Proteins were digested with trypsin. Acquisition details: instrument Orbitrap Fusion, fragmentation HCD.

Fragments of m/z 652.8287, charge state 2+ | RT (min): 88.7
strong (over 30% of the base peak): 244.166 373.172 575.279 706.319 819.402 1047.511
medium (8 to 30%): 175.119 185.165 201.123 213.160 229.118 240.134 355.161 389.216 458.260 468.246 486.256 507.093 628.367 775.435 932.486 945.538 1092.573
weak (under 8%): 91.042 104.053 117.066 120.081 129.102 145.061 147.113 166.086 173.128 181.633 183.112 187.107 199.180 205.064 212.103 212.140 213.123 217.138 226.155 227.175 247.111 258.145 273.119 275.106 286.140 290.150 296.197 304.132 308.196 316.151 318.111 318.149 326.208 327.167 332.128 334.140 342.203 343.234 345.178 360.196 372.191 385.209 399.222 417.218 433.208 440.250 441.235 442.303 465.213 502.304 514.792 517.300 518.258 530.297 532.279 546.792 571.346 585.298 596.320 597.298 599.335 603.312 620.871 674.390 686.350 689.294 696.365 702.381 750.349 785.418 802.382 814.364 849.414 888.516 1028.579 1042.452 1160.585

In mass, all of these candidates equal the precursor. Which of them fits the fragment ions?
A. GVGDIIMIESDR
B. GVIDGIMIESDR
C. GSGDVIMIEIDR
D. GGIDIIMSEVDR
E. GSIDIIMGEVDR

It's E: GSIDIIMGEVDR. The number of matched b and y ions is 4 for A, 5 for B, 5 for C, 5 for D and 13 for E.

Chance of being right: 99%
Fragment assignments: 819.402 is y7, 706.319 is y6, 575.279 is y5, 1047.511 is y9, 373.172 is b4, 932.486 is y8, 175.119 is y1, 229.118 is int ID, 486.256 is b5, 240.134 is b3-H2O, 355.161 is b4-H2O, 468.246 is b5-H2O, 389.216 is y3, 458.260 is a5, 201.123 is int SI, 342.203 is int IDI, 258.145 is b3, 316.151 is int SID, 286.140 is int GEV, 145.061 is b2, 518.258 is y4, 173.128 is int SI-CO, 227.175 is int II, 689.294 is y6-NH3, 372.191 is y3-NH3, 571.346 is a6, 318.111 is int MGE, 273.119 is y2-NH3, 199.180 is int II-CO, 599.335 is b6, 104.053 is immonium M, 183.112 is int SI-H2O, 345.178 is a4, 117.066 is a2, 802.382 is y7-NH3